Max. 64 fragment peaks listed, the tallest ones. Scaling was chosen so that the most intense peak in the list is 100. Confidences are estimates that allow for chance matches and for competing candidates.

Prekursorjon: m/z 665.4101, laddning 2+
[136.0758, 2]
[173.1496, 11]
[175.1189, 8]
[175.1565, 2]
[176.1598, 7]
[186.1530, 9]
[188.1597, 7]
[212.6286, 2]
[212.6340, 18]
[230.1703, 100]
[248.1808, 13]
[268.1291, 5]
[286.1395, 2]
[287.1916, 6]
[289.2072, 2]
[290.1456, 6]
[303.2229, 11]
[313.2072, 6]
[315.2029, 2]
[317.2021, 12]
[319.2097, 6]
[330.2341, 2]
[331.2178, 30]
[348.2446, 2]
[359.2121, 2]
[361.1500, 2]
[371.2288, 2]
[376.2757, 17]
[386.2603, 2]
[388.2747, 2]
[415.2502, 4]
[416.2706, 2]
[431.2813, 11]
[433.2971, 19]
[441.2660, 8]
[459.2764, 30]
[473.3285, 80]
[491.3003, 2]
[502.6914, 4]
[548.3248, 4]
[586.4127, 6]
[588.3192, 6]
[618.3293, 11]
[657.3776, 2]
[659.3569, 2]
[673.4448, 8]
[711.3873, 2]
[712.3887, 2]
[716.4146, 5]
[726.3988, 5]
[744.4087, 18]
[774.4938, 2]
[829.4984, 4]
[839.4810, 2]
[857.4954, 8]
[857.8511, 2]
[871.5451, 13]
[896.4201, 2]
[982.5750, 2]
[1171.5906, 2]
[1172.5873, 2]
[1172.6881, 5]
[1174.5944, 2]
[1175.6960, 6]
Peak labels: 230.1703 tag ion, 268.1291 PTS-H2O internal, 286.1395 PTS internal, 303.2229 a1, 331.2178 b1, 376.2757 y1, 431.2813 a2, 441.2660 b2-H2O, 459.2764 b2, 473.3285 y2, 491.3003 y7-H2O(2+), 586.4127 y3, 657.3776 b4, 673.4448 y4, 716.4146 a5, 726.3988 b5-H2O, 744.4087 b5, 774.4938 y5, 829.4984 a6, 839.4810 b6-H2O, 857.4954 b6, 871.5451 y6, 982.5750 y7-NH3
Possible peptides: {"[TMT6plex]-TQPTSLPK[TMT6plex]": 0.99}
Molecular formula: C54[13C]8H106N12[15N]2O17
Monoisotopic mass: 1328.8069 Da
Error: -1.0 ppm
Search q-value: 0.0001
Likely co-fragmented peptide: [TMT6plex]-SVSDYDGK[TMT6plex] [z=2] - 416.2706 b2, 433.2971 y2, 548.3248 y3, 618.3293 b4, 711.3873 y4, 896.4201 b6

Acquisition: organism=Mus musculus. The digest was prepared with trypsin. Acquisition was done on Q Exactive HF.